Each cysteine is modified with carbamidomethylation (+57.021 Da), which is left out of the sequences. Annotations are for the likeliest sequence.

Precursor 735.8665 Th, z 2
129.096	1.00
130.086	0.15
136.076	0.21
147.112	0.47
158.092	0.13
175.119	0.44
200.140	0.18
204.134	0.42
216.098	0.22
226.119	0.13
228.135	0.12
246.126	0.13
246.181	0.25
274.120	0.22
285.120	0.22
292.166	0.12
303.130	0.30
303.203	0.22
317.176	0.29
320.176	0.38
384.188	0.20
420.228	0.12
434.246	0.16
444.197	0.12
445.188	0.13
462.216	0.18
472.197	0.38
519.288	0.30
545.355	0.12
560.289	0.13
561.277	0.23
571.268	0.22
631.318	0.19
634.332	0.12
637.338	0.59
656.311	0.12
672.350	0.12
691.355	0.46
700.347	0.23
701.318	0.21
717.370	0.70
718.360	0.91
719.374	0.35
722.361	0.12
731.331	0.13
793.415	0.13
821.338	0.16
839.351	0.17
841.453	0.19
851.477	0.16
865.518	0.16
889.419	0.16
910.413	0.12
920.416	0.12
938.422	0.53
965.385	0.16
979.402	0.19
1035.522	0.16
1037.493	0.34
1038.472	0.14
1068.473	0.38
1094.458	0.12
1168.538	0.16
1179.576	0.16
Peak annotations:
y1-17 130.09
Imm-Y 136.08
y1 147.11
y2 204.13
b2 292.17
y3 303.20
y4 434.25
b9-18 821.34
b9 839.35
b10-18 920.42
b10 938.42
y11 1035.52
b11 1037.49
b12 1168.54
y13 1179.58
Peptide call: KYSGGGSDSVVMVGK [99%]
Modifications: none | Chemical formula: C62H103N17O22S | Share of listed intensity explained: 22% | Bonds covered: 8 of 14 | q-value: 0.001 | Protein: Cytosol aminopeptidase domain-containing protein (g.27273, A0A1B6GLC1) | Protein positions: 180-194 | Neutral mass: 1469.718 Da

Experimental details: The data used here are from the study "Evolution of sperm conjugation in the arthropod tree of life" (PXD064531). Recorded for this sample: organism: Cuerna striata; material: spermatostyles (pooled from several males); extract: SDS-PAGE gel slice, in-gel tryptic digest; fraction: gel slice 3. Protein digestion was performed with trypsin. Recorded on Orbitrap Fusion Lumos.